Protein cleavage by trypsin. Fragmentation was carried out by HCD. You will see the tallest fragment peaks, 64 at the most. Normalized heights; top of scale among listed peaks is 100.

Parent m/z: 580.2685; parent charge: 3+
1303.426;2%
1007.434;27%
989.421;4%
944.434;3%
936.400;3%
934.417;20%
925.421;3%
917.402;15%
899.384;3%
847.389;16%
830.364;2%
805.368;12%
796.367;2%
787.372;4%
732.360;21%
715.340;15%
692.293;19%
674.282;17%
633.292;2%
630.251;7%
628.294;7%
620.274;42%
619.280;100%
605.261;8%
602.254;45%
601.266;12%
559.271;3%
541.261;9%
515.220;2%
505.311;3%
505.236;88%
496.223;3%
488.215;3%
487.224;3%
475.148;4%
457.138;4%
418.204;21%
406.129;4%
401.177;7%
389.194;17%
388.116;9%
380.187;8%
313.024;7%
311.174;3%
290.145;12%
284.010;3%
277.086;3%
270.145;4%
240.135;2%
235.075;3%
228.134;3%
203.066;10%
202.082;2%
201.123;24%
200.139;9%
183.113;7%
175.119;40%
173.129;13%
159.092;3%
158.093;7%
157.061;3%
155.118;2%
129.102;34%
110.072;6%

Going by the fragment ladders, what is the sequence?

The precursor ion (m/z 580.2685, charge 3+) has a neutral mass of 1737.784 Da.

Reading the y ions from the C-terminus, with water plus a proton (19.018) as the start:
y1 175.119: +156.101 = R
y2 290.145: +115.026 = D
y3 418.204: +128.059 = Q
y4 505.236: +87.032 = S
y5 619.280: +114.044 = N
y6 732.360: +113.080 = L/I
y7 847.389: +115.029 = D
y8 934.417: +87.028 = S
From: last y ion; to: whole peptide (MH+); difference: 804.37 = residues left unassigned

Here is the b series, read from the N-terminus and starting from a proton (1.007):
b2 200.139: +199.132 = a gap that could be A + K
b(n) 605.261: +405.122 = residues left unassigned
b(n) 692.293: +87.032 = S
b(n) 805.368: +113.075 = L/I
b(n) 1007.434: +202.066 = a gap that could be A + M, or D + S

Partial sequence: {199.132}{405.122}SLSDLNSQDR. Any L could be I.

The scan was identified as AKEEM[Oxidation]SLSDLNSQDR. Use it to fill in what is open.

Gap 199.132 -> AK (199.132)
Gap 405.122 -> EEM[Oxidation] (405.121)
The whole peptide comes to 1737.784 Da, against 1737.784 measured.

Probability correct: 98%
Peak annotations:
| m/z | ion |
|---|---|
| 158.093 | y1-NH3 |
| 173.129 | SL-CO internal |
| 175.119 | y1 |
| 183.113 | b2-NH3 |
| 200.139 | b2 |
| 201.123 | SL internal |
| 202.082 | NS internal |
| 203.066 | SD internal |
| 228.134 | LN internal |
| 235.075 | M[Oxidation]S internal |
| 277.086 | EM[Oxidation] internal |
| 290.145 | y2 |
| 311.174 | b3-H2O |
| 388.116 | EEM[Oxidation]-H2O internal |
| 401.177 | y3-NH3 |
| 406.129 | EEM[Oxidation] internal |
| 418.204 | y3 |
| 487.224 | y4-H2O |
| 488.215 | y4-NH3 |
| 505.236 | y4 |
| 541.261 | b5-CH4SO |
| 601.266 | y5-H2O |
| 602.254 | y5-NH3 |
| 605.261 | b5 |
| 619.280 | y5 |
| 628.294 | b6-CH4SO |
| 674.282 | b6-H2O |
| 692.293 | b6 |
| 715.340 | y6-NH3 |
| 732.360 | y6 |
| 787.372 | b7-H2O |
| 805.368 | b7 |
| 830.364 | y7-NH3 |
| 847.389 | y7 |
| 917.402 | y8-NH3 |
| 934.417 | y8 |
| 989.421 | b9-H2O |
| 1007.434 | b9 |